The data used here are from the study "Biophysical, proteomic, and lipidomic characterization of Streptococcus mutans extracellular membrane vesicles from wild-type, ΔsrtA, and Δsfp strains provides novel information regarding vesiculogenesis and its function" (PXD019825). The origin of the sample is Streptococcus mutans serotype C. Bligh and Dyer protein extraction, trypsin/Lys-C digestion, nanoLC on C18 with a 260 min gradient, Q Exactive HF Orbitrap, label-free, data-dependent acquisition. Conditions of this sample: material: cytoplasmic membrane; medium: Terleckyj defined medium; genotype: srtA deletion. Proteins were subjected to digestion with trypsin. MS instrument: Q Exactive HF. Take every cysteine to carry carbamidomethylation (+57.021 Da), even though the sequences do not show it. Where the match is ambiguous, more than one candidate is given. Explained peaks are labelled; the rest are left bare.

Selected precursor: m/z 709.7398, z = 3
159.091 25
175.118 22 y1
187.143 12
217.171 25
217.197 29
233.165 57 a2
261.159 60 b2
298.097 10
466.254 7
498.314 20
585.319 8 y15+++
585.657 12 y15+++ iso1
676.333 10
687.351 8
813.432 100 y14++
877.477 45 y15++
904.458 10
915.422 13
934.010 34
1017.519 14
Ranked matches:
1. IFIKGEEISDLNPVQLRR (fairly confident)
Modifications: none
Calculated monoisotopic mass: 2126.1848 Da
Precursor mass error: +6.0 ppm
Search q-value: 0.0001
Source protein: Quaternary amine transport ATP-binding protein (IGS65_007385, A0AAX1K1G4)
Protein positions: 63-80